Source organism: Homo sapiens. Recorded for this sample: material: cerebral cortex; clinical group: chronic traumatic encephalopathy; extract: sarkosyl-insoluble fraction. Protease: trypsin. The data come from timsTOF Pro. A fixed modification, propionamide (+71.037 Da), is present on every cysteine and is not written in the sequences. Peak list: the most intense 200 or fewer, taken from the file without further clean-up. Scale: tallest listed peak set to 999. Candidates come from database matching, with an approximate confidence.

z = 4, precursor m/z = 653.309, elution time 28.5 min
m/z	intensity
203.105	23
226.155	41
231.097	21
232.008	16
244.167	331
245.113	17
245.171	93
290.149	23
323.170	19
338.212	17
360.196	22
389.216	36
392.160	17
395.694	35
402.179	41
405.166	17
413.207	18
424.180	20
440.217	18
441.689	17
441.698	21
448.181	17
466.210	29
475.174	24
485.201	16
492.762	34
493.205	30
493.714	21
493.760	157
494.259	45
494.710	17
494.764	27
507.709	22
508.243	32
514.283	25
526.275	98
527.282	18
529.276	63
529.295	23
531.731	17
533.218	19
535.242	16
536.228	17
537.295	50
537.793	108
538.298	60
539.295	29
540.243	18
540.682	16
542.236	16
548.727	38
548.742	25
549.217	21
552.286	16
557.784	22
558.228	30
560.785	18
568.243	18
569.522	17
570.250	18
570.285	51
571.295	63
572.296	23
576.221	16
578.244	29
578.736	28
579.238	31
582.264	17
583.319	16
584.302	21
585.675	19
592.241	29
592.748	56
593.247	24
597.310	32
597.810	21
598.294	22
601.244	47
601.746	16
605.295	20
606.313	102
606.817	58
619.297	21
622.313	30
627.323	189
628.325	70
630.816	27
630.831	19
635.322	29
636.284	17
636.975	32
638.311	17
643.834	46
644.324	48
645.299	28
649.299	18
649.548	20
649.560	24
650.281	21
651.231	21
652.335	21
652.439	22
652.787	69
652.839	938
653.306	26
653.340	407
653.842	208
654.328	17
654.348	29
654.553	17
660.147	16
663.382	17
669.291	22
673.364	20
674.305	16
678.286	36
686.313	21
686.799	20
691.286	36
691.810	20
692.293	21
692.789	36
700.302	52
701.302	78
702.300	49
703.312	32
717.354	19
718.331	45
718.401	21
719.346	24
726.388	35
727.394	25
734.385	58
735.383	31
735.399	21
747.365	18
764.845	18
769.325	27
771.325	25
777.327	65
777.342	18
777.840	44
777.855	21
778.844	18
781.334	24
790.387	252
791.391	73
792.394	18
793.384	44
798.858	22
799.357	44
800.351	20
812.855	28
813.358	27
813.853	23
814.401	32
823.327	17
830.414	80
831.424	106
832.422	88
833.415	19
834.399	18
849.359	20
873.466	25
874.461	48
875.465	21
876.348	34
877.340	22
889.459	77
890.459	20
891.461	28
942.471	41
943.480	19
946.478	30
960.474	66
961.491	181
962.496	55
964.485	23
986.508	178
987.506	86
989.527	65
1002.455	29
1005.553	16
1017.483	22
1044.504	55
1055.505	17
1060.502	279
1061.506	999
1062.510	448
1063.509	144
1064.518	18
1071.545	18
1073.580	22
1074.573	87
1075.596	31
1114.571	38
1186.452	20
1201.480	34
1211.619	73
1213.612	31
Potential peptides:
1. CVQHYCHTSPTPGAPVYTHVDR (very high)
Mods: only the fixed ones
Chemical formula: C113H168N34O34S2
Monoisotopic mass: 2609.1904 Da
Backbone bonds with an ion: 14 of 21
Protein match: Kinase suppressor of Ras 2 (KSR2, Q6VAB6)
Residues: 205-226
Residues whose order the peaks leave open: C1-Q3, H4-Y5, H7-S9, P10-T11, D21-R22
Peak labels: 290.149 y2, 323.170 PGAP internal, 360.196 PVY internal, 389.216 y3, 395.694 y6^2, 402.179 b3, 475.174 HYC internal, 493.760 y8^2, 494.259 y8^2 M+1, 494.764 y8^2 M+2, 526.275 y4, 527.282 y4 M+1, 529.276 y9^2, 542.236 b14^3, 548.727 b8-H2O^2, 549.217 b8-NH3^2, 557.784 y10^2, 576.221 YCHT internal, 592.241 b9-H2O^2, 597.310 y11-H2O^2, 597.810 y11-H2O^2 M+1, 601.244 b9^2, 601.746 b9^2 M+1, 606.313 y11^2, 606.817 y11^2 M+1, 627.323 y5, 628.325 y5 M+1, 636.975 y17^3, 653.306 precursor^4, 691.286 b11-H2O^2, 700.302 b11^2, 777.327 b13^2, 790.387 y6, 791.391 y6 M+1, 792.394 y6 M+2, 812.855 b14^2, 813.358 b14^2 M+1, 813.853 b14^2 M+2, 876.348 b6, 889.459 y7, 890.459 y7 M+1, 986.508 y8, 987.506 y8 M+1, 1114.571 y10, 1201.480 b9, 1211.619 y11
Probable second peptide in the scan: TEISFRPNDPK, charge 2, m/z 652.34; its peaks: 231.097 b2, 244.167 y2, 726.388 y6, 734.385 b6, 873.466 y7, 1060.502 b9, 1073.580 y9